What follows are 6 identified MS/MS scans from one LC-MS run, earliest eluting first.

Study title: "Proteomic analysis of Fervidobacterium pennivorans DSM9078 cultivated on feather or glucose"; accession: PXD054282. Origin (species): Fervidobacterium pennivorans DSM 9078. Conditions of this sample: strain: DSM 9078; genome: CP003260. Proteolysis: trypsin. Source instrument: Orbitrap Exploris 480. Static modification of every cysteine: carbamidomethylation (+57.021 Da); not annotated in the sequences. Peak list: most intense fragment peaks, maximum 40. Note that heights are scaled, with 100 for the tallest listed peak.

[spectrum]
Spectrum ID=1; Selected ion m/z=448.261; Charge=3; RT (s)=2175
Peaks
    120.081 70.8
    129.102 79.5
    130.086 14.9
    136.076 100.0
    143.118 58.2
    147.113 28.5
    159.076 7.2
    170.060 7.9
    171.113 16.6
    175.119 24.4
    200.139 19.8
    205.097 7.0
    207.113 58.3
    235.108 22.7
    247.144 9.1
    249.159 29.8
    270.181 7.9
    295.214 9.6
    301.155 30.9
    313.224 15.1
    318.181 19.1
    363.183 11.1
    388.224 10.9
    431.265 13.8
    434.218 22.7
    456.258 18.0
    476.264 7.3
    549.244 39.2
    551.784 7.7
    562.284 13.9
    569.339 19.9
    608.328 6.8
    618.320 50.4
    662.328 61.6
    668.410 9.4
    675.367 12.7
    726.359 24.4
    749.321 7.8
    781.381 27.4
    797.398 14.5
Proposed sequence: RIGEIVIAQSEK (prob. 90%)
Bonds covered: 6 of 11; Order not shown by the fragments: R1-E4, A8-Q9, S10-E11
What each peak is:
y1-H2O: 129.102
y1-NH3: 130.086
y1: 147.113
y3: 363.183
b4: 456.258
y5: 562.284
b5: 569.339
b6: 668.410
y6: 675.367

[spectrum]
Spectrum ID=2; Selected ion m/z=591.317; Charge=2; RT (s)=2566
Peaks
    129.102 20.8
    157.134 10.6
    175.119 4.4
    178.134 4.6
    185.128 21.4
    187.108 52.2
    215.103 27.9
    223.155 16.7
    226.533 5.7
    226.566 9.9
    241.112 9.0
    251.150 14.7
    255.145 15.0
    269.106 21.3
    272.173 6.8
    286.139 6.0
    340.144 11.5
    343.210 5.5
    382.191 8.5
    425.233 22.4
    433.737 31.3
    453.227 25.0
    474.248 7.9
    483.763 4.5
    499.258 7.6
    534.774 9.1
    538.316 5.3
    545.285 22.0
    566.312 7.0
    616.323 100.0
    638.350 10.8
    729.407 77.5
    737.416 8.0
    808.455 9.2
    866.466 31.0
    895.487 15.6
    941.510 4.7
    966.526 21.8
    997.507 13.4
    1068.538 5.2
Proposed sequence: IAMHIAAMAPR (prob. 99%)
Bonds covered: 10 of 10; Order not shown by the fragments: none
What each peak is:
a2: 157.134
y1: 175.119
b2: 185.128
internal HI-CO: 223.155
internal MH-CO: 241.112
internal HI: 251.150
y2-NH3: 255.145
internal MH: 269.106
y2: 272.173
internal AMH: 340.144
y3: 343.210
internal MHI: 382.191
a4: 425.233
y8++: 433.737
b4: 453.227
y4: 474.248
y9++: 499.258
y10++: 534.774
a5: 538.316
y5: 545.285
b5: 566.312
y6: 616.323
y7: 729.407
y8: 866.466
y9: 997.507
y10: 1068.538

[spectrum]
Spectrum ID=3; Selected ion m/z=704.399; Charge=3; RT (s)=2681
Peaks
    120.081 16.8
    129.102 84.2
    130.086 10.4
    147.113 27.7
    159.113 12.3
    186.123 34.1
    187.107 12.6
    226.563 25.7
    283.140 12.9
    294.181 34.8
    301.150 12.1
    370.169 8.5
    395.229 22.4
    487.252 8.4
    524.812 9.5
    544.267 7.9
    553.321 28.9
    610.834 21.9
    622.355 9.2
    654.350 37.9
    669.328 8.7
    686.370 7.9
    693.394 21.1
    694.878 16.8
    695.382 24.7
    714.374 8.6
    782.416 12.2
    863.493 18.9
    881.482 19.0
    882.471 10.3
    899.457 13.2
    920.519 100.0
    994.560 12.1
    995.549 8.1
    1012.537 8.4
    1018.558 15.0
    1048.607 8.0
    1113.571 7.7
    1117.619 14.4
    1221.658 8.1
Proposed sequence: NSRPVDLVIVTEKDKIER (prob. 90%)
Bonds covered: 5 of 17; Order not shown by the fragments: N1-D6, T11-R18
What each peak is:
b6: 669.328
b7: 782.416
b8: 881.482
b9: 994.560
y8: 1018.558
y9: 1117.619

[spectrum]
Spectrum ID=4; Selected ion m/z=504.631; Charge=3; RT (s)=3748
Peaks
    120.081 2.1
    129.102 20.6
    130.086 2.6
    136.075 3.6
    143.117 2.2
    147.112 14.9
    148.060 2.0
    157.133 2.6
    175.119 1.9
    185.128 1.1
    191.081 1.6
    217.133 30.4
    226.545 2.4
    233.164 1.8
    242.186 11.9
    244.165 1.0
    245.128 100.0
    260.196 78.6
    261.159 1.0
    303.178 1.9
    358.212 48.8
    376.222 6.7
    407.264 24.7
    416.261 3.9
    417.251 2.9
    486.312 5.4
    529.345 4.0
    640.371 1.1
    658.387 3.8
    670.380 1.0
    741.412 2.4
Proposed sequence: ALEKVEALEIIQR (prob. 90%)
Bonds covered: 8 of 12; Order not shown by the fragments: A1-L2, E3-E6
What each peak is:
a2: 157.133
y1: 175.119
b2: 185.128
y2: 303.178
y3: 416.261
y4: 529.345
y5-H2O: 640.371
y5: 658.387
b6: 670.380
b7: 741.412

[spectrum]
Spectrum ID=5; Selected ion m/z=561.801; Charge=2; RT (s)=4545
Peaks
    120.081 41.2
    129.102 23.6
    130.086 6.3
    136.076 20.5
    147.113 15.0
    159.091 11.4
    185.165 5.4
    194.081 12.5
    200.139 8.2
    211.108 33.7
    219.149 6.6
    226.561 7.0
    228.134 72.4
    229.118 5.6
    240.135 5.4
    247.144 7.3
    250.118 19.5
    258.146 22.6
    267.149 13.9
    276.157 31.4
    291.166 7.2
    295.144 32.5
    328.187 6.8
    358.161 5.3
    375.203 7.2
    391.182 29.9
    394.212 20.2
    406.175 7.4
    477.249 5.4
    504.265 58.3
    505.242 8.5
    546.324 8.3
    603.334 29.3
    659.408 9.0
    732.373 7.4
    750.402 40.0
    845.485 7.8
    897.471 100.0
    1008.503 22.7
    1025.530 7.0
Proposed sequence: NYWLAAISGK (prob. 90%)
Bonds covered: 5 of 9; Order not shown by the fragments: N1-Y2, A5-I7, S8-G9
What each peak is:
y1-H2O: 129.102
y1-NH3: 130.086
immonium Y: 136.076
y1: 147.113
immonium W: 159.091
a2: 250.118
y3: 291.166
y6: 546.324
y7: 659.408
y8: 845.485

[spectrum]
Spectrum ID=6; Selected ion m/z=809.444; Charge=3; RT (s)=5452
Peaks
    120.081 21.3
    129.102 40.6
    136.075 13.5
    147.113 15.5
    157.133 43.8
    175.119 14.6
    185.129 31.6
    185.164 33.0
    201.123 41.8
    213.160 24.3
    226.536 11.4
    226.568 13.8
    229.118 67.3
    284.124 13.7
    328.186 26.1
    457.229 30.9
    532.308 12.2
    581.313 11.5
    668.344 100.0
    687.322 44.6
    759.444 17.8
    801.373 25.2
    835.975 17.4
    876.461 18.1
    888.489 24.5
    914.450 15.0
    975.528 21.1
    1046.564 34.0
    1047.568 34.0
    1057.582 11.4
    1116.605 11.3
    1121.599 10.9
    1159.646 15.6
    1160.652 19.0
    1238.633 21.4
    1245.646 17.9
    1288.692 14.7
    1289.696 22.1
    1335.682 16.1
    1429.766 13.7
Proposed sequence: ALEEEALKIAIEDIETNKAIGR (prob. 90%)
Bonds covered: 8 of 21; Order not shown by the fragments: A1-L2, E3-L7, K8-I9, A10-I11, D13-I14, T16-G21
What each peak is:
a2: 157.133
y1: 175.119
b2: 185.129
y7: 759.444
y15++: 835.975
y8: 888.489
y10: 1116.605
y20++: 1121.599
y11: 1245.646
y13: 1429.766